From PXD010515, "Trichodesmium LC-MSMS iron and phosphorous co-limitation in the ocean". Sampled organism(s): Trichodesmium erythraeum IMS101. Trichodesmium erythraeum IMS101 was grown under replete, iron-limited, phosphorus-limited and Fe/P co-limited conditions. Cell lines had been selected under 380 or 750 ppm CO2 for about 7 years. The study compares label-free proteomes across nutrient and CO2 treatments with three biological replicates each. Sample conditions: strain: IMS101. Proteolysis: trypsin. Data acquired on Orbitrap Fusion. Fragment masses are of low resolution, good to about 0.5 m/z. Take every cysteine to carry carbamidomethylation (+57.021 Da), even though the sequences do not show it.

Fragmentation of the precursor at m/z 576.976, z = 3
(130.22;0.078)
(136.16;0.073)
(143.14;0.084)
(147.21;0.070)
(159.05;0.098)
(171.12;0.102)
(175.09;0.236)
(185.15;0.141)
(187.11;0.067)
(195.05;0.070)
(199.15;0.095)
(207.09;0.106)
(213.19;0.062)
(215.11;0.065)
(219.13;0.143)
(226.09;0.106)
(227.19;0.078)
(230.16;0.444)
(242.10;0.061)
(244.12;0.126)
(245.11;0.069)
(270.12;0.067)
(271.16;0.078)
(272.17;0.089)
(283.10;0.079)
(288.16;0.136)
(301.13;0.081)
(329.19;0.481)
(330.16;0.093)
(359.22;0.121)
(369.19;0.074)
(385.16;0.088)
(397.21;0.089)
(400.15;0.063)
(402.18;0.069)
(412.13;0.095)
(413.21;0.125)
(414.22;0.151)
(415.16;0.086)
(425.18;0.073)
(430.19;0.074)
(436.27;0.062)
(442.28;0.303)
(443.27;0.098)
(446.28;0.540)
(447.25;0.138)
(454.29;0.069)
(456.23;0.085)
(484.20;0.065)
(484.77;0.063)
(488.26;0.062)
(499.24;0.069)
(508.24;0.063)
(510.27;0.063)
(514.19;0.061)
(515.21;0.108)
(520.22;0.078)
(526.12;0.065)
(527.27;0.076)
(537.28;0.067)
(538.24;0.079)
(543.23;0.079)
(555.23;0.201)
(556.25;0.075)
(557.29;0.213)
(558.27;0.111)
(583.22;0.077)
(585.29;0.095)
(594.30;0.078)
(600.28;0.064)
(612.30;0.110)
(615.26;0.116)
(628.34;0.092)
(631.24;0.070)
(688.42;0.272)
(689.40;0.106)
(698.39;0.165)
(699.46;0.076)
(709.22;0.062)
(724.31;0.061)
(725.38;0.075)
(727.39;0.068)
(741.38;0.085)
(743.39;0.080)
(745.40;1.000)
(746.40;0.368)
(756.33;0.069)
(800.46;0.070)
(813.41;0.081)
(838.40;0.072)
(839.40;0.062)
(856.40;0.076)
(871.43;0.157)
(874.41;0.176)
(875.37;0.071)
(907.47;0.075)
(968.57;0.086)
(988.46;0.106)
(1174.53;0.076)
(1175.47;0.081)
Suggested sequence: TQVILGENEGIESALR, 0.80; TQVLLGENEGIESALR, 0.15
I/L variants: identical fragment masses.
What each peak is for the first candidate: {"175.09": "y1", "230.16": "b2", "270.12": "y2-18", "271.16": "y2-17", "288.16": "y2", "301.13": "a3", "329.19": "b3", "359.22": "y3", "414.22": "a4", "425.18": "b4-17", "442.28": "b4", "443.27": "b4+i", "446.28": "y4", "447.25": "y4+i", "537.28": "b5-18", "555.23": "b5", "556.25": "b5+i", "557.29": "y5-18", "594.30": "b6-18", "612.30": "b6", "688.42": "y6", "689.40": "y6+i", "727.39": "y7-18", "741.38": "b7", "745.40": "y7", "746.40": "y7+i", "838.40": "b8-17", "856.40": "y8-18", "874.41": "y8", "875.37": "y8+i", "988.46": "y9", "1174.53": "y11"}